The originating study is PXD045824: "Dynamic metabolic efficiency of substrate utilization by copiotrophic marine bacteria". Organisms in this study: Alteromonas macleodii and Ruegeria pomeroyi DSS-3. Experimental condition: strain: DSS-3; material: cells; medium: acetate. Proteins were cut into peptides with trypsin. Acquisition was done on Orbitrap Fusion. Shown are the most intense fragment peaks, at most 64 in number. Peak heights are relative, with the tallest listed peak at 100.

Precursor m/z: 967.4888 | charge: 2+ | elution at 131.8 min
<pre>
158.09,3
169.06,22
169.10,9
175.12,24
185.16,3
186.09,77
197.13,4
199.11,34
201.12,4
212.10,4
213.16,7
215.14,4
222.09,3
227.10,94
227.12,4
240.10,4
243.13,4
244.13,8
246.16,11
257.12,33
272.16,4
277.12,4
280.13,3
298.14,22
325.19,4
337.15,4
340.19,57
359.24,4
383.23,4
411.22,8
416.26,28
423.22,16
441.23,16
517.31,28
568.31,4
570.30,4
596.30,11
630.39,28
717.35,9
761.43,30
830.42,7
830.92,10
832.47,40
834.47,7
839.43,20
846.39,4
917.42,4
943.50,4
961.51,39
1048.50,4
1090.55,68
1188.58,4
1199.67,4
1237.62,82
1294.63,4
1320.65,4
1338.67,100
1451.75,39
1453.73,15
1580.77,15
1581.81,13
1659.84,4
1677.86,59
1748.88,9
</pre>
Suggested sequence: GQAPELTFEEAMLTGLAR (secure)
Monoisotopic mass: 1932.9615 Da | Precursor mass error: +0.8 ppm | Share of listed intensity explained: 88% | Backbone bonds with an ion: 15 of 17 | Source protein: Threonine synthase (thrC, Q5LNY2) | Taxon: Ruegeria pomeroyi | Precursor neutral mass: 1932.963 Da | Order not fixed by the main ion series: G1-Q2, P4-E5
Fragment ions: 158.09 (a(2)) | 169.06 (b(2)-NH3) | 169.10 (internal-AP) | 175.12 (y(1)) | 186.09 (b(2)) | 197.13 (internal-LT-H2O) | 199.11 (internal-PE-CO) | 215.14 (internal-LT) | 227.10 (internal-PE) | 240.10 (b(3)-NH3) | 243.13 (internal-EL) | 246.16 (y(2)) | 257.12 (b(3)) | 272.16 (internal-LTG) | 277.12 (internal-FE) | 280.13 (internal-APE-H2O) | 298.14 (internal-APE) | 337.15 (b(4)-NH3) | 340.19 (internal-PEL) | 359.24 (y(3)) | 411.22 (internal-APEL) | 416.26 (y(4)) | 441.23 (internal-PELT) | 517.31 (y(5)) | 568.31 (a(6)) | 596.30 (b(6)) | 630.39 (y(6)) | 717.35 (internal-PELTFE) | 761.43 (y(7)) | 830.42 (y(15)-H2O²⁺) | 830.92 (y(15)-NH3²⁺) | 832.47 (y(8)) | 839.43 (y(15)²⁺) | 943.50 (y(9)-H2O) | 961.51 (y(9)) | 1090.55 (y(10)) | 1237.62 (y(11)) | 1338.67 (y(12)) | 1451.75 (y(13)) | 1659.84 (y(15)-H2O) | 1677.86 (y(15)) | 1748.88 (y(16))